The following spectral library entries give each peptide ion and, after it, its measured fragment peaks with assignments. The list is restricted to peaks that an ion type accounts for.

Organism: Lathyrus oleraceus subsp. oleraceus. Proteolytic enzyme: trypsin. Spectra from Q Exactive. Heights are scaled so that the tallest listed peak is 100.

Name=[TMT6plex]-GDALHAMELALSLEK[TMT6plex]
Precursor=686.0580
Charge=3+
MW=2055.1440
mz|rel_int|Ion
110.072|41.75|immonium H
173.129|1.86|LS-CO internal
175.090|1.97|AM-CO internal
201.124|1.01|LS internal
203.085|2.65|AM internal
209.103|2.07|HA internal
230.170|14.12|intact tag
261.090|2.65|ME internal
332.127|1.45|AME internal
374.174|1.59|MEL internal
376.275|16.80|y1
402.218|10.88|b2
445.212|1.03|AMEL internal
445.261|2.56|a3
469.187|1.43|HAME internal
473.256|19.79|b3
487.308|1.15|y2-H2O
505.318|13.46|y2
518.757|1.18|b8-H2O++
558.345|12.29|a4
586.340|69.04|b4
618.402|9.34|y3
619.824|1.51|b10++
695.402|19.42|a5
705.434|23.19|y4
723.398|100.00|b5
766.443|5.83|a6
794.434|76.51|b6
818.518|8.18|y5
889.555|7.85|y6
925.478|16.38|b7
1002.639|1.86|y7
1026.524|7.48|a8
1054.519|58.79|b8
1167.601|9.88|b9
END
ID confidence: very high

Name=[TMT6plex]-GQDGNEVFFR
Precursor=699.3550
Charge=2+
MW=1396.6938
mz|rel_int|Ion
112.087|4.33|immonium R-NH3
120.081|40.38|immonium F
158.092|10.59|y1-NH3
175.119|39.77|y1
230.170|100.00|intact tag
259.197|3.65|a1
287.192|6.47|b1
301.115|6.66|QDG internal
305.161|13.97|y2-NH3
322.188|5.22|y2
387.256|6.10|a2
400.182|3.66|GNEV internal
415.250|9.65|b2
416.141|2.67|DGNE internal
452.228|7.58|y3-NH3
469.256|5.80|y3
530.278|27.13|b3
568.324|19.23|y4
587.299|7.63|b4
673.348|5.00|a5
697.364|2.98|y5
701.342|29.25|b5
802.390|23.89|a6
830.384|62.80|b6
868.432|54.83|y7
901.464|6.07|a7
929.451|20.02|b7
1397.699|26.11|p
END
ID confidence: very high

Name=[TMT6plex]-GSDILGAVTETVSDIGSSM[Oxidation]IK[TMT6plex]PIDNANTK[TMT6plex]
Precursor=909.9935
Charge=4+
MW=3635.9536
mz|rel_int|Ion
171.113|2.06|LG internal
173.129|5.85|VT-CO internal
183.113|5.09|VT-H2O internal
201.123|8.75|VT internal
203.103|4.07|TE-CO internal
213.087|7.95|TE-H2O internal
230.170|42.68|intact tag
231.097|6.45|TE internal
314.134|19.73|TET-H2O internal
326.170|1.39|PID internal
332.144|2.69|TET internal
376.275|12.40|y1
477.323|8.85|y2
489.251|38.62|b3
574.337|2.53|y3-NH3
591.366|9.58|y3
602.334|40.09|b4
662.404|4.75|y4
683.426|1.77|K[TMT6plex]PID internal
687.424|3.69|a5
715.418|36.55|b5
744.444|4.60|a6
759.422|1.63|y5-NH3
772.440|79.20|b6
776.446|17.19|y5
815.483|12.10|a7
843.477|100.00|b7
874.451|1.36|y6-NH3
891.473|9.57|y6
914.552|3.60|a8
942.545|54.39|b8
1025.582|14.90|b9-H2O
1043.597|25.15|b9
1083.592|1.31|y8-H2O
1084.581|5.23|y8-NH3
1101.611|44.80|y8
1154.624|2.83|b10-H2O
1172.630|4.04|b10
1255.671|12.65|b11-H2O
1273.683|1.33|b11
1458.860|15.50|y9
1654.991|6.88|y11-CH4SO
1742.017|3.78|y12-CH4SO
1806.024|2.18|y12
1886.073|13.78|y14-CH4SO
1999.151|11.37|y15-CH4SO
2114.178|5.88|y16-CH4SO
2265.220|3.93|y17
END
ID confidence: very high